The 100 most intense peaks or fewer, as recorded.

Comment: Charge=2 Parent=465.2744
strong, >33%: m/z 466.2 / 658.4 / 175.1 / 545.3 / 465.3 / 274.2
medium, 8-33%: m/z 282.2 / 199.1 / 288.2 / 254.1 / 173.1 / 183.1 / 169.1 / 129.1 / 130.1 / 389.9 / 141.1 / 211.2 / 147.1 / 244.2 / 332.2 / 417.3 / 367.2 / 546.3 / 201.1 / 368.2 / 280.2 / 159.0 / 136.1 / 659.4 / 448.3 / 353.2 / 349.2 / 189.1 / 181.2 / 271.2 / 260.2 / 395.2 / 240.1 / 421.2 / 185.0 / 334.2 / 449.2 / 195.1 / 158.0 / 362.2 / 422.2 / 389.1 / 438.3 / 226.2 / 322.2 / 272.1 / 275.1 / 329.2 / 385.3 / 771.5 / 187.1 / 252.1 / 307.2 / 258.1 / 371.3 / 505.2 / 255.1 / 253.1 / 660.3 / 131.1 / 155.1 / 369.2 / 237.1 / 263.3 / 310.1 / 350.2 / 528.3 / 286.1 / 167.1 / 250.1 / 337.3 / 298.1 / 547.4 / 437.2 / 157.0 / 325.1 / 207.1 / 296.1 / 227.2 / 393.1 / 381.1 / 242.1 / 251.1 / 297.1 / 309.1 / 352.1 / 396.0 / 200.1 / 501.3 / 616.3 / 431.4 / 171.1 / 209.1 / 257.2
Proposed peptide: ASIAK(+42.01)ELR
Confidence: uncertain
Next best: (+42.01)-ASIAKELR [outside chance]
Explained peaks, taking the likeliest candidate: 175.1 = y1; 288.2 = y2; 417.3 = y3; 658.4 = y5; 771.5 = y6; 159.0 = b2; 141.1 = b2-H2O; 254.1 = b3-H2O; 325.1 = b4-H2O; 244.2 = a3; 659.4 = y5 iso1

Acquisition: The biological source of the sample is Mus musculus. Analysis was carried out on Orbitrap Fusion Lumos. Fragment tolerance: 0.5 m/z.